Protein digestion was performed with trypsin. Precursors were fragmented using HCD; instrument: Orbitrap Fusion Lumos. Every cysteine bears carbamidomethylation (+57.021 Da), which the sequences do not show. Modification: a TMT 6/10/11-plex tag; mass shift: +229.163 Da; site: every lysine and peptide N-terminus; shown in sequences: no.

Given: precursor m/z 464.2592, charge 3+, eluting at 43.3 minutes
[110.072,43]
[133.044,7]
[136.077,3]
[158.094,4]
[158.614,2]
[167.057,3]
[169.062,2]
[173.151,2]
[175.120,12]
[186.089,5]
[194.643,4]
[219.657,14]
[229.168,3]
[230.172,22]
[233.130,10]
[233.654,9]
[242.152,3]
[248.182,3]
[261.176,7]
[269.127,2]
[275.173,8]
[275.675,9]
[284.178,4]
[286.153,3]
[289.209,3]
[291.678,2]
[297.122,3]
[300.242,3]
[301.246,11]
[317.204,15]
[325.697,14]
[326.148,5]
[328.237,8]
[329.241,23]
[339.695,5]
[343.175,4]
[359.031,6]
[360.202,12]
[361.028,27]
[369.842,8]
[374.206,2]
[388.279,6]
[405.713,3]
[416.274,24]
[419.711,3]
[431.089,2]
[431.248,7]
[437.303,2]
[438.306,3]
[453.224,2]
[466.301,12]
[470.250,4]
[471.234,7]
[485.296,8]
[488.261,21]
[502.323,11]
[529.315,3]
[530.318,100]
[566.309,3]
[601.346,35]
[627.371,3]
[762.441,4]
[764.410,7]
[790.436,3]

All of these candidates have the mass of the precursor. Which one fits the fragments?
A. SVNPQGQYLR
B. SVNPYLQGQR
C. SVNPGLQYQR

Answer: B, SVNPYLQGQR. Matched b and y ion counts: 7 for A, 10 for B and 7 for C.

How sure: almost certain, 99%
Fragment matches:
136.077 immonium Y
158.094 y1-NH3
175.120 y1
186.089 QG internal
230.172 whole tag
242.152 LQ internal
286.153 y2-NH3
289.209 a1
317.204 b1
343.175 y3-NH3
360.202 y3
388.279 a2
416.274 b2
470.250 y4-H2O
471.234 y4-NH3
488.261 y4
502.323 a3
530.318 b3
601.346 y5
627.371 b4
762.441 a5
764.410 y6
790.436 b5